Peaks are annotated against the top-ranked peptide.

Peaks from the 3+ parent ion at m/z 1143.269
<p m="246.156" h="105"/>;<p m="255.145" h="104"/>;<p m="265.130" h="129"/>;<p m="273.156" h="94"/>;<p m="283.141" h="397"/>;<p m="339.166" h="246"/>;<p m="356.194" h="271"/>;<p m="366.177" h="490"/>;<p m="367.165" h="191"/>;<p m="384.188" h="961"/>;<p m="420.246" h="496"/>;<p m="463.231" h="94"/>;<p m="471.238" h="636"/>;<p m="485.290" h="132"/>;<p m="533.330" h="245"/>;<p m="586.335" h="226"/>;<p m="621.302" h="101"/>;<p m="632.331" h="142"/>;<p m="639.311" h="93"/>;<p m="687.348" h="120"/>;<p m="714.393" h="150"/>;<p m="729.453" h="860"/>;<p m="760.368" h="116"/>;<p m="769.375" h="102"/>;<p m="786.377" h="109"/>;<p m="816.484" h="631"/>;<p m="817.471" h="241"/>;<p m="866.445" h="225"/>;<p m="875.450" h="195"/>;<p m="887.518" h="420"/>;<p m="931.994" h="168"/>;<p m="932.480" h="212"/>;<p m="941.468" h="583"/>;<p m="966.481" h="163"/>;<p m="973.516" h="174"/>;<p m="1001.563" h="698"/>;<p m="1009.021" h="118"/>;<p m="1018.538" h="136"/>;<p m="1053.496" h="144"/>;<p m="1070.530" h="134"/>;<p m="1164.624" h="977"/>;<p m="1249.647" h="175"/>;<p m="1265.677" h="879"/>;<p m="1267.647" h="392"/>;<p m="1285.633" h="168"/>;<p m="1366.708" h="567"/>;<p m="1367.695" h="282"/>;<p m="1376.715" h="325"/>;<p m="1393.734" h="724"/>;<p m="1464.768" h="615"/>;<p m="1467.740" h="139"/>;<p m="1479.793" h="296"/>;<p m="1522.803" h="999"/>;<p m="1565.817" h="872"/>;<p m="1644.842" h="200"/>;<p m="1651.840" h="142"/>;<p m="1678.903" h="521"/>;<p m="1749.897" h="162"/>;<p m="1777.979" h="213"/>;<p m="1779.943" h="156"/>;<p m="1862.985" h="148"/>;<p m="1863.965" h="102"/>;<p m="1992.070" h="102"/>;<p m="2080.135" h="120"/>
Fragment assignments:
y30^2: 1522.803
y11: 1164.624
b4: 384.188
y12: 1265.677
y15: 1565.817
y7: 729.453
y13: 1393.734
y10: 1001.563
y8: 816.484
y14: 1464.768
y16: 1678.903
y4: 420.246
b4-H2O: 366.177
y9: 887.518
b3: 283.141
y13-NH3: 1376.715
a4: 356.194
y5: 533.330
b18-H2O^2: 866.445
y17: 1777.979
b18^2: 875.450
b4-NH3: 367.165
b20-H2O^2: 973.516
b19^2: 931.994
b18: 1749.897
b19: 1862.985
b11-NH3: 1053.496
b11: 1070.530
b3-H2O: 265.130
b21-H2O^2: 1009.021
b16-H2O^2: 760.368
b8: 786.377
a3: 255.145
b16^2: 769.375
b7-H2O: 621.302
b5-H2O: 463.231
b7: 639.311
Sequence: GPQTPSAFANVAAHSTLVLTAQTYNASPVISSVK (secure, 99%)
Modifications: none | Calculated monoisotopic mass: 3426.7783 Da | Share of listed intensity explained: 70% | Bonds covered: 19 of 33 | Protein: Msx2-interacting protein (Spen, Q62504) | Residues: 2845-2878 | Neutral mass: 3426.785 Da | Residues the ladder does not order: G1-Q3, P5-A7, A9-V11, A12-T16, P28-V29, S31-K34

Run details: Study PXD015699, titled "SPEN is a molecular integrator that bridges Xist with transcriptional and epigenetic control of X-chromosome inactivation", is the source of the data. Source species: Mus musculus. Recorded for this sample: material: nuclear extract; extract: GFP-trap immunoprecipitate. The proteins were cleaved with trypsin. Recorded with HCD fragmentation (instrument: Q Exactive HF-X).